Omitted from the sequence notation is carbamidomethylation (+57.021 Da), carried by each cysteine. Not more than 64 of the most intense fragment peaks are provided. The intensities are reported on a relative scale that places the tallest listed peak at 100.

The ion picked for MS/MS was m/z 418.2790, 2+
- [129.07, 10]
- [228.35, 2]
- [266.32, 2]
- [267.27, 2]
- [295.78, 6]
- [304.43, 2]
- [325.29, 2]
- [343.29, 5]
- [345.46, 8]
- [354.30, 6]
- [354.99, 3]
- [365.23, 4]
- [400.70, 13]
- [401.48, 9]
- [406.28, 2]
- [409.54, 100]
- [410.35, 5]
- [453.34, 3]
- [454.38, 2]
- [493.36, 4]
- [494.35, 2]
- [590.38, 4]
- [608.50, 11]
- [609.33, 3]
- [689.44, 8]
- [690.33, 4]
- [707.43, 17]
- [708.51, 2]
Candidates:
#1 KVHKPVK: 99%
Mods: none
Backbone bonds with an ion: 6 of 6
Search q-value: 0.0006
Order not shown by the fragments: none
Interpreted peaks: prec-H2O(2+) = 409.54, y6 = 707.43, y5 = 608.50, y1-H2O = 129.07, b6 = 689.44, y6(2+) = 354.30, y3 = 343.29, b5 = 590.38, b3 = 365.23, b6 iso1 = 690.33, b4 = 493.36, y4-H2O = 453.34, y5 iso1 = 609.33, y6 iso1 = 708.51

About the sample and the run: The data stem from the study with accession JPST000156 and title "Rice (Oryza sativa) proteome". Species of origin: Oryza sativa. The sample: material: undifferentiated cultured cells; extract: tryptic digest. The digestion used trypsin. Note that the instrument was LTQ Orbitrap. MS2 resolution: low (0.5 m/z tolerance).